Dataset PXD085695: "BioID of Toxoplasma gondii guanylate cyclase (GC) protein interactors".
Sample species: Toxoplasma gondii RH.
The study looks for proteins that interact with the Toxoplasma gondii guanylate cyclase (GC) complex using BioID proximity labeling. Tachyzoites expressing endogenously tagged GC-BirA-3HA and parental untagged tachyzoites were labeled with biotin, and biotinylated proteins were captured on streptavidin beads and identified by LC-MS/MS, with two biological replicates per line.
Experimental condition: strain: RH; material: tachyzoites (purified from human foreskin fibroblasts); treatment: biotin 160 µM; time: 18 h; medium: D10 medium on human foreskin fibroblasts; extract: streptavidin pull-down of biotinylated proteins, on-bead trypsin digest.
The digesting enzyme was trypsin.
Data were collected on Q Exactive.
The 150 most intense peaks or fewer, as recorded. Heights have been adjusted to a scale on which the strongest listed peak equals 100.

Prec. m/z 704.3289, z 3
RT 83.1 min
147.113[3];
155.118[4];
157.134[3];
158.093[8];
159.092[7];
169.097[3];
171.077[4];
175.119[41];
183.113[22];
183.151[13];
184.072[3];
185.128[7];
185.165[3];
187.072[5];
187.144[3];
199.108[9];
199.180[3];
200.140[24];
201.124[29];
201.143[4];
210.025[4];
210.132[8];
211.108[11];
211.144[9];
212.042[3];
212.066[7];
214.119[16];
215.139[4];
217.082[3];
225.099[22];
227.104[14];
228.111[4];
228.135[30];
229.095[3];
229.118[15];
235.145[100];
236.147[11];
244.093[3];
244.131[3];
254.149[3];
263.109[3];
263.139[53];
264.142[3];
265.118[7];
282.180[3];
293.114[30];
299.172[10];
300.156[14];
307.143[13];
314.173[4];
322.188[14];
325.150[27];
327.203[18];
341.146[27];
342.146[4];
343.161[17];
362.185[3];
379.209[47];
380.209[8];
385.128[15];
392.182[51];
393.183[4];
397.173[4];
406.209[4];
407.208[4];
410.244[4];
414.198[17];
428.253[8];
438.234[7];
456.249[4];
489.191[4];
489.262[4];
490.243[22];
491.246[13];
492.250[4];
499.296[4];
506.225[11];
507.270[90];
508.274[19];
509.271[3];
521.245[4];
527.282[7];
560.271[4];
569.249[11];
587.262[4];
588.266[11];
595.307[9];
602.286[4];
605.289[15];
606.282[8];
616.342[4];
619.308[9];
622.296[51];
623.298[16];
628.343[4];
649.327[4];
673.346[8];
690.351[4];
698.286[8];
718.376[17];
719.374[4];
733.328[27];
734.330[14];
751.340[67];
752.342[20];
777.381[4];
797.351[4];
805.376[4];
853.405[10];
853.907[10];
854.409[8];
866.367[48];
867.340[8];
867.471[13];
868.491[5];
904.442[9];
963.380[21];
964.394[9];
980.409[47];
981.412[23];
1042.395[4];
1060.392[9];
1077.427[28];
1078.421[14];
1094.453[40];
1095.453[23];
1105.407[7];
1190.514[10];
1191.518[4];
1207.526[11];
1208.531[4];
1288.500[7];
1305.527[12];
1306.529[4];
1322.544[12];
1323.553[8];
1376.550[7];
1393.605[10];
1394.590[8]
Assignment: VYEVNLADLNNDEDQGFR
P(correct): 0.99
Modifications: none
Elemental formula: C90H135N25O34
Calculated mass: 2109.9603 Da
Matched intensity: 72%
Cleavages seen: 14 of 17
Protein: Small ribosomal subunit protein eS1 (BN1205_022930, B9PGG2)
Order not fixed by the main ion series: V1-Y2, V4-N5, A7-D8
Annotated peaks:
  157.134 internal LA-CO
  158.093 y(1)-NH3
  175.119 y(1)
  185.128 internal LA
  187.072 internal AD
  200.140 internal NL-CO
  201.124 internal EV-CO
  201.143 internal NL-CO isotope
  211.108 internal EV-H2O
  214.119 internal VN
  228.135 internal NL
  229.095 internal NN
  229.118 internal EV
  235.145 a(2)
  236.147 a(2) isotope
  244.093 internal DQ
  263.139 b(2)
  264.142 b(2) isotope
  265.118 internal YE-CO
  293.114 internal YE
  299.172 internal NLA
  300.156 internal LAD
  322.188 y(2)
  325.150 internal EVN-H2O
  327.203 internal VNL
  343.161 internal EVN
  362.185 y(3)-NH3
  379.209 y(3)
  380.209 y(3) isotope
  392.182 b(3)
  393.183 b(3) isotope
  414.198 internal NLAD
  456.249 internal EVNL
  490.243 y(4)-NH3
  491.246 y(4)-NH3 isotope
  492.250 y(4)-NH3 2nd isotope
  506.225 internal YEVN
  507.270 y(4)
  508.274 y(4) isotope
  588.266 b(5)-NH3
  605.289 b(5)
  622.296 y(5)
  623.298 y(5) isotope
  718.376 b(6)
  719.374 b(6) isotope
  733.328 y(6)-H2O
  734.330 y(6)-H2O isotope
  751.340 y(6)
  752.342 y(6) isotope
  866.367 y(7)
  904.442 b(8)
  963.380 y(8)-NH3
  980.409 y(8)
  981.412 y(8) isotope
  1077.427 y(9)-NH3
  1094.453 y(9)
  1095.453 y(9) isotope
  1190.514 y(10)-NH3
  1191.518 y(10)-NH3 isotope
  1207.526 y(10)
  1208.531 y(10) isotope
  1305.527 y(11)-NH3
  1306.529 y(11)-NH3 isotope
  1393.605 y(12)